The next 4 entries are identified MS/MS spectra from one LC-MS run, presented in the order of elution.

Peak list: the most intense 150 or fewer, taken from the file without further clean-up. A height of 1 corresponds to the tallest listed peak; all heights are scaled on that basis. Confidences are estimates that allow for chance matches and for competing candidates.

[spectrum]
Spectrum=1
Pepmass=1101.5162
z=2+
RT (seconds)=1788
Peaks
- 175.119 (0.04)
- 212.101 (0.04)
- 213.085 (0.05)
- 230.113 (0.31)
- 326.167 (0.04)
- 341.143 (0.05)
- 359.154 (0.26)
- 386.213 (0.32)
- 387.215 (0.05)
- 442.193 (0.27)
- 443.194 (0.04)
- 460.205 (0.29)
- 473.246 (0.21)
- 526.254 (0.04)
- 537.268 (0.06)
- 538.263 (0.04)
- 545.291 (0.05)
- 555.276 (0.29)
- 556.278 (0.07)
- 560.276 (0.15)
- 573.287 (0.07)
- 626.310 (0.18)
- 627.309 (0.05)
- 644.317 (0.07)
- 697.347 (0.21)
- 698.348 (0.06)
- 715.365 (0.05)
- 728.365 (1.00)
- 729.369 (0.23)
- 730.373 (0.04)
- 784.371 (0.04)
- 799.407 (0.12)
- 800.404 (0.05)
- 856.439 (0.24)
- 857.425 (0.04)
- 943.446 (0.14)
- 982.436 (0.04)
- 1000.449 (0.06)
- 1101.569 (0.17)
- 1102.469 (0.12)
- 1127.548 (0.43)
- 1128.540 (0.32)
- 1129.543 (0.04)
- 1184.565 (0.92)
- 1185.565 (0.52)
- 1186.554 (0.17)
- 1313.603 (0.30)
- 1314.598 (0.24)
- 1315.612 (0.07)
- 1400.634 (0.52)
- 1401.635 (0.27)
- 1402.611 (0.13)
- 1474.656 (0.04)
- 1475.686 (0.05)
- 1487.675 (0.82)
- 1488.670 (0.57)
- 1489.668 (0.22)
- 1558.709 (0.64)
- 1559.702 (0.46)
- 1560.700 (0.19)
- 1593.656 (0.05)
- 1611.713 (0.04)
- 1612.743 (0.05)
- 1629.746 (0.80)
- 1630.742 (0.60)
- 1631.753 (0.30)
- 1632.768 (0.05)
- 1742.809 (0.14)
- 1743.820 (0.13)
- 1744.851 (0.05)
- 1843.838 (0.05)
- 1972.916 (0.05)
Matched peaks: 175.119 y1; 386.213 y3; 473.246 y4; 560.276 y5; 728.365 y7; 799.407 y8; 856.439 y9; 943.446 y10; 1127.548 y12; 1184.565 y13; 1313.603 y14; 1400.634 y15; 1487.675 y16; 1558.709 y17; 1629.746 y18; 1742.809 y19; 1972.916 y21; 230.113 b2; 359.154 b3; 460.205 b4; 573.287 b5; 644.317 b6; 715.365 b7; 1474.656 b16; 1611.713 y18-H2O; 212.101 b2-H2O; 213.085 b2-NH3; 341.143 b3-H2O; 442.193 b4-H2O; 555.276 b5-H2O; 626.310 b6-H2O; 697.347 b7-H2O; 784.371 b8-H2O; 1000.449 b10-H2O; 545.291 a5; 387.215 y3 iso1; 443.194 b4-H2O iso1; 556.278 b5-H2O iso1; 627.309 b6-H2O iso1; 698.348 b7-H2O iso1; 729.369 y7 iso1; 730.373 y7 iso2; 800.404 y8 iso1; 1185.565 y13 iso1; 1314.598 y14 iso1; 1315.612 y14 iso2; 1401.635 y15 iso1; 1488.670 y16 iso1; 1489.668 y16 iso2; 1559.702 y17 iso1; 1560.700 y17 iso2; 1630.742 y18 iso1; 1631.753 y18 iso2; 1632.768 y18 iso3; 1743.820 y19 iso1
Top candidate: TQETIAASSEGPSSGAPASSPNR, 99%
PTMs: none | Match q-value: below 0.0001 | Protein: DNA replication licensing factor MCM4 (A0A7M7G9M3) | Location: 54-76 | Measured neutral mass: 2201.018 Da | Residues whose order the peaks leave open: T1-Q2, P12-S13, P17-A18, P21-N22

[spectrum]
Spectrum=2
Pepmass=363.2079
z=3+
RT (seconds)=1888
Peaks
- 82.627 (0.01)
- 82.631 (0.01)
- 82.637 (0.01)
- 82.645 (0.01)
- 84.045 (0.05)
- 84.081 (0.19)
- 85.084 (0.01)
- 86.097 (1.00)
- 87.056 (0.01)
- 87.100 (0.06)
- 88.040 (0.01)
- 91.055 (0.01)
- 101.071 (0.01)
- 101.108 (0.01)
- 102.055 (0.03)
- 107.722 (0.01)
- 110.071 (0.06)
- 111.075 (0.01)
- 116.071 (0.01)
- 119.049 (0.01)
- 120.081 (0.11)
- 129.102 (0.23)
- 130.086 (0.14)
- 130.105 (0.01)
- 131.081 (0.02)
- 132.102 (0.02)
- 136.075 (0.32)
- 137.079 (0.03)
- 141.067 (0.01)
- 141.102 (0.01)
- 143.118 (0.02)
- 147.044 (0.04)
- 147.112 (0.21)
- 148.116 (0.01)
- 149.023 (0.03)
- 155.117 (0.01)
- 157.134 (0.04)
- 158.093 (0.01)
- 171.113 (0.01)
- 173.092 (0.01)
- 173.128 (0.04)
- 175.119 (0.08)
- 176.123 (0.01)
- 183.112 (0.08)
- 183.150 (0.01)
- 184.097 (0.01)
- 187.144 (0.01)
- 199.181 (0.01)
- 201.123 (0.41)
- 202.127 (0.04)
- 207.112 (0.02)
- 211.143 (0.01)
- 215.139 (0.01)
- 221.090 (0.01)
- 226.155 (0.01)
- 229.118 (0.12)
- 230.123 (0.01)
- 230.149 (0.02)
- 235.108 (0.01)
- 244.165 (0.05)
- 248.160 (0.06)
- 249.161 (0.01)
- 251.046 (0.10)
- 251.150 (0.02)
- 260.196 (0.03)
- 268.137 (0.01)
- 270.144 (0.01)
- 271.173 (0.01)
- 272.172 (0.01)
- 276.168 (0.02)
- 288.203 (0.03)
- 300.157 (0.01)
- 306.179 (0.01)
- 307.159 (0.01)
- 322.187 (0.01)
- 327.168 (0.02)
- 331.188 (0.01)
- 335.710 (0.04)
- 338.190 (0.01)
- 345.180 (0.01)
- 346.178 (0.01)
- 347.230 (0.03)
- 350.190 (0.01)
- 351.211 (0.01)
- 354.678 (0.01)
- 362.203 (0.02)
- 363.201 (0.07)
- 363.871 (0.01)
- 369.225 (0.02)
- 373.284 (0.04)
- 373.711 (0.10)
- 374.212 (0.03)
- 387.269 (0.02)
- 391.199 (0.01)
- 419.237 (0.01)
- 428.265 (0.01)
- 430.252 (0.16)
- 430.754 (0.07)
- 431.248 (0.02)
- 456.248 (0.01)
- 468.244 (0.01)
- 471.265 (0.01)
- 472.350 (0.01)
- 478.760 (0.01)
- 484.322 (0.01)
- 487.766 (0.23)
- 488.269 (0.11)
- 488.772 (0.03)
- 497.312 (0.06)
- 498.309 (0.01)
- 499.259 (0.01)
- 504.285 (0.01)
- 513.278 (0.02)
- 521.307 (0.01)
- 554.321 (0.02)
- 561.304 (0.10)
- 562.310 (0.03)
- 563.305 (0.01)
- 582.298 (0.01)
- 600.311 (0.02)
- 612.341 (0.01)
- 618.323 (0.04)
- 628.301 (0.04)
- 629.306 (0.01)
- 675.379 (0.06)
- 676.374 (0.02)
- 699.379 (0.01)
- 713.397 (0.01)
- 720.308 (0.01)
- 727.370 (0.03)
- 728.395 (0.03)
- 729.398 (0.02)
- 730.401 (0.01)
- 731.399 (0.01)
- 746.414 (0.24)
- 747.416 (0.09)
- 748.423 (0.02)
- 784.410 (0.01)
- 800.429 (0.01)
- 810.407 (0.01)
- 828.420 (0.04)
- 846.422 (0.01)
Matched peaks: 147.112 y1; 248.160 y2; 347.230 y3; 675.379 y6; 338.190 y6++; 746.414 y7; 373.711 y7++; 430.252 y8++; 487.766 y9++; 229.118 b2; 129.102 y1-H2O; 130.086 y1-NH3; 230.149 y2-H2O; 116.071 y2-NH3++; 478.760 y9-H2O++; 201.123 a2; 300.157 DIA internal; 84.081 immonium K-NH3; 86.097 immonium L/I; 88.040 immonium D; 101.108 immonium K; 85.084 immonium K-NH3 iso1; 87.100 immonium L/I iso1; 130.105 y1-H2O iso1; 148.116 y1 iso1; 202.127 a2 iso1; 230.123 b2 iso1; 249.161 y2 iso1; 374.212 y7++ iso1; 430.754 y8++ iso1; 488.269 y9++ iso1; 488.772 y9++ iso2; 747.416 y7 iso1; 748.423 y7 iso2
Top candidate: IDIAGRDVTK, 99%
PTMs: none | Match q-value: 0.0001 | Measured neutral mass: 1086.602 Da | Residues whose order the peaks leave open: G5-D7

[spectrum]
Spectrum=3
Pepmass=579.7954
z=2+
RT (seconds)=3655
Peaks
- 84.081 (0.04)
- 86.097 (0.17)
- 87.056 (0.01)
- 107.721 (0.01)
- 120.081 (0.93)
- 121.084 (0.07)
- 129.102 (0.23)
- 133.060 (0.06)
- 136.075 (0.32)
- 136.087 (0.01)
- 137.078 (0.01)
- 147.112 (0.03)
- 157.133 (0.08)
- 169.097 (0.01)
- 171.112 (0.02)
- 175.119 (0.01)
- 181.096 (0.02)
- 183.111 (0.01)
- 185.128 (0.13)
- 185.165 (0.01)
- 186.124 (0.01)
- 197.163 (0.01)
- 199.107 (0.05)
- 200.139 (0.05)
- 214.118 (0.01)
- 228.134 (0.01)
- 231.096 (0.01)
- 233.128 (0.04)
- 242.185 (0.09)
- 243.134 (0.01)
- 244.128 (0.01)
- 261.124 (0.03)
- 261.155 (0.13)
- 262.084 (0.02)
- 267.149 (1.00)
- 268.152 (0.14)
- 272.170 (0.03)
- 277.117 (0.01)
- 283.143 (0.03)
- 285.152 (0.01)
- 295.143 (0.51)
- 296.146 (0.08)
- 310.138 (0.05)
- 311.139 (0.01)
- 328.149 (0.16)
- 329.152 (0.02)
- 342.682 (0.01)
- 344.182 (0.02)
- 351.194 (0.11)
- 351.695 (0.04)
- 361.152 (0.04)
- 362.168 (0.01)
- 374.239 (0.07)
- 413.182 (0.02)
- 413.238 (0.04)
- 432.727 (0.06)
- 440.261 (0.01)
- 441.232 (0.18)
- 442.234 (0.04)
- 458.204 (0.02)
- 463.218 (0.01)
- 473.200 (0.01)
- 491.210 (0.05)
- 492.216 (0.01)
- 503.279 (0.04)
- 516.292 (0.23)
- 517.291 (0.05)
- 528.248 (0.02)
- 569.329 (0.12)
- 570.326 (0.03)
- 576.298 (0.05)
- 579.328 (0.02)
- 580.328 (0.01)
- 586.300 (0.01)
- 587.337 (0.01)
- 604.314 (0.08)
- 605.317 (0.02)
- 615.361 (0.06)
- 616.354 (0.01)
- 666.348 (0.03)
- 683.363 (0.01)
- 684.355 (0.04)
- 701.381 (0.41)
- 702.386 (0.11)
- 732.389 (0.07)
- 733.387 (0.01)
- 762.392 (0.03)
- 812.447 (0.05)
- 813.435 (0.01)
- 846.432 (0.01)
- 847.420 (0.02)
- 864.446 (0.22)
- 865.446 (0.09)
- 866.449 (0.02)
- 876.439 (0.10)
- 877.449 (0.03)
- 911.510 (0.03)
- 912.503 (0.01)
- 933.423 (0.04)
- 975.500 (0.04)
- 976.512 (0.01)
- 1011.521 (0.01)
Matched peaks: 133.060 y1; 261.155 y2; 374.239 y3; 503.279 y4; 701.381 y6; 351.194 y6++; 864.446 y7; 432.727 y7++; 295.143 b2; 458.204 b3; 244.128 y2-NH3; 684.355 y6-NH3; 342.682 y6-NH3++; 846.432 y7-H2O; 847.420 y7-NH3; 267.149 a2; 171.112 PT-CO internal; 181.096 PT-H2O internal; 199.107 PT internal; 231.096 TE internal; 233.128 YP-CO internal; 242.185 LK internal; 243.134 EL internal; 261.124 YP internal; 283.143 FY-CO internal; 310.138 PTE-H2O internal; 311.139 FY internal; 328.149 PTE internal; 344.182 TEL internal; 362.168 YPT internal; 441.232 PTEL internal; 491.210 YPTE internal; 569.329 PTELK internal; 84.081 immonium K-NH3; 86.097 immonium L/I; 87.056 immonium N; 120.081 immonium F; 136.075 immonium Y; 121.084 immonium F iso1; 137.078 immonium Y iso1; 268.152 a2 iso1; 296.146 b2 iso1; 329.152 PTE internal iso1; 351.695 y6++ iso1; 442.234 PTEL internal iso1; 492.216 YPTE internal iso1; 702.386 y6 iso1; 865.446 y7 iso1; 866.449 y7 iso2
Top candidate: FFYPTELKN, 99%
PTMs: none | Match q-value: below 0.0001 | Protein: Dipeptidyl peptidase 3 (100117644, A0A7M7H393) | Location: 773-781 | Measured neutral mass: 1157.576 Da | Residues whose order the peaks leave open: P4-T5

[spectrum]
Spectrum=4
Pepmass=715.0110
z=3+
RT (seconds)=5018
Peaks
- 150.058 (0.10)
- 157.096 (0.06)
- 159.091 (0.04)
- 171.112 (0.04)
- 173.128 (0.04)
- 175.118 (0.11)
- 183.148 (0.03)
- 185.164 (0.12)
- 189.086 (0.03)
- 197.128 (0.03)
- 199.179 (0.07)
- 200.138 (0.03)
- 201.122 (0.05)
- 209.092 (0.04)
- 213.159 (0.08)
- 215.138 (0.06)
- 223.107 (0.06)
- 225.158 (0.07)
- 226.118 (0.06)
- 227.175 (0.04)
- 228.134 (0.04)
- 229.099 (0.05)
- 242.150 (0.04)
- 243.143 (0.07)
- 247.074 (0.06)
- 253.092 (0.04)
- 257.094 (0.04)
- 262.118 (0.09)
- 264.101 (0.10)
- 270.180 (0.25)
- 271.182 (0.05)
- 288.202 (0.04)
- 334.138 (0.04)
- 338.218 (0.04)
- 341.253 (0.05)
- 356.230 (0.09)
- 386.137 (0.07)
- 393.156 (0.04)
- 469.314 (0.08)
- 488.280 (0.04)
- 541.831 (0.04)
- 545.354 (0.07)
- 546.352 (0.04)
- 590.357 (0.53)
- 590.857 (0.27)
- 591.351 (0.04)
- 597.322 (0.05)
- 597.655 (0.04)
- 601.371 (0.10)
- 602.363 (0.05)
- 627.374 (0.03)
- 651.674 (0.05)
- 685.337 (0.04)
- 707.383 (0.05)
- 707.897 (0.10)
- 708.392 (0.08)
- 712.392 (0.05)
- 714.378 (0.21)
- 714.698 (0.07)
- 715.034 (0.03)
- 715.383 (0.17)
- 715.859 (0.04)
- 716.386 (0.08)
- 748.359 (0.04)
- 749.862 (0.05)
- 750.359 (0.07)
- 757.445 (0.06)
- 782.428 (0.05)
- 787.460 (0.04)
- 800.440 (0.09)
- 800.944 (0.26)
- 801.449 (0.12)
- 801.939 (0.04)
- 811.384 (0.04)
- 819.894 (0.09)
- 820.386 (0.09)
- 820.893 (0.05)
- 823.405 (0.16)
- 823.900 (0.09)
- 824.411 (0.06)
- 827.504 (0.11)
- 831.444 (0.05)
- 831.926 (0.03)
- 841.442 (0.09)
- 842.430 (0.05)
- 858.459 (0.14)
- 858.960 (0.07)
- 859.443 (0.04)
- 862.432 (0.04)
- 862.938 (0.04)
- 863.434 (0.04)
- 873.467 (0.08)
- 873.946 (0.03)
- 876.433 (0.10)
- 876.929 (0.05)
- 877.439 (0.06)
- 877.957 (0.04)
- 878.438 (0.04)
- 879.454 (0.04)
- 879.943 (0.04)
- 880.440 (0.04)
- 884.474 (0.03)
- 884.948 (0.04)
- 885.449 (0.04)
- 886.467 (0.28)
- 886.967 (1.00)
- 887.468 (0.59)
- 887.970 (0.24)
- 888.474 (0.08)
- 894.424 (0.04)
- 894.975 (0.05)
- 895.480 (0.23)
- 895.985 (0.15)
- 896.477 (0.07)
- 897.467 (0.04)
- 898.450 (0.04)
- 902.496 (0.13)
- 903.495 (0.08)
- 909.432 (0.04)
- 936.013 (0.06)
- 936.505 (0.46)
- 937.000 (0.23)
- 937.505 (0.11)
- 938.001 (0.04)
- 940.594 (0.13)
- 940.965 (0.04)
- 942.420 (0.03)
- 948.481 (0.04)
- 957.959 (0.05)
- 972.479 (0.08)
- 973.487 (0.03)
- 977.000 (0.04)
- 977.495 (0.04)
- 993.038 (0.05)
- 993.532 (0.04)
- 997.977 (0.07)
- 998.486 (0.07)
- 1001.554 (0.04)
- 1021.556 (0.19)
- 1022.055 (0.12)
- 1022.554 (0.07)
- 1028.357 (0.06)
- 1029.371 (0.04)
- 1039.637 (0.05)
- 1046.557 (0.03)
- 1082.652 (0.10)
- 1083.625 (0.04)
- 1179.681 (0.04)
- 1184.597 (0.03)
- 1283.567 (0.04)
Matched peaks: 150.058 y1; 264.101 y2; 243.143 b2; 356.230 b3; 469.314 b4; 712.392 b6; 841.442 b7; 972.479 b8; 819.894 b14++; 876.433 b15++; 247.074 y2-NH3; 942.420 y16-NH3++; 226.118 b2-NH3; 338.218 b3-H2O; 685.337 b12-NH3++; 811.384 b14-NH3++; 876.929 b15++ iso1; 973.487 b8 iso1
Top candidate: NKLLQDEMEATLHDLQNM, 90%
PTMs: none | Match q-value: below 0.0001 | Measured neutral mass: 2142.011 Da | Residues whose order the peaks leave open: N1-K2, Q5-D6, E9-D14

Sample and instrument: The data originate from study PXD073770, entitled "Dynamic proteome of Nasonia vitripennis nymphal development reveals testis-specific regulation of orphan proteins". The biological source of the sample is Nasonia vitripennis. Proteomic profiling of heads, legs and testes of Nasonia vitripennis males across four successive pupal stages (white, red-eyed white, bicolor, black nymph), with a focus on testis differentiation. Each tissue and stage was sampled as three independent pools of 64 wasps. The protease used was trypsin. Analysis was carried out on Q Exactive HF.